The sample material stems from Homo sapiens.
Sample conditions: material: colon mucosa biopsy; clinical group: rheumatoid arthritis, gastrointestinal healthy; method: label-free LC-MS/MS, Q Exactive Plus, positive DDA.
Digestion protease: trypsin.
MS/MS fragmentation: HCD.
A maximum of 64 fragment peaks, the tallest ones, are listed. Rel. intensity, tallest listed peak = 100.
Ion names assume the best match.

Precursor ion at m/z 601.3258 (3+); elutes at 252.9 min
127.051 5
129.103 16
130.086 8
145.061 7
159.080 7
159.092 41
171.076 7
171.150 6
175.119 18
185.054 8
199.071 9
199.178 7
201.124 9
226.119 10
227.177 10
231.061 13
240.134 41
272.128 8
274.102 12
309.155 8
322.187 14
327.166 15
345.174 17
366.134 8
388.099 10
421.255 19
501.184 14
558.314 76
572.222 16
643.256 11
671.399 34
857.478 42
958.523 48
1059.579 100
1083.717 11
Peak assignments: 175.12 y1 | 322.19 y2 | 421.26 y3 | 558.31 y4 | 671.40 y5 | 857.48 y6 | 958.52 y7 | 1059.58 y8 | 274.10 b3 | 199.07 b2-H2O | 127.05 int GS-H2O | 145.06 int GS | 199.18 int LI-CO | 201.12 int SL | 227.18 int LI | 159.09 immonium W
Interpretation: TN[+0.9840]GVGSLITTWIHVFR, confident, 99%
Modified residues: deamidation on N2
Monoisotopic mass: 1800.9523 Da
Mass error: +1.8 ppm
Intensity explained: 66%
Protein match: Sulfate transporter (SLC26A2, P50443)
Residues: 280-295
Organism: Homo sapiens
Stretches of unproven order: T1-G3, V4-I8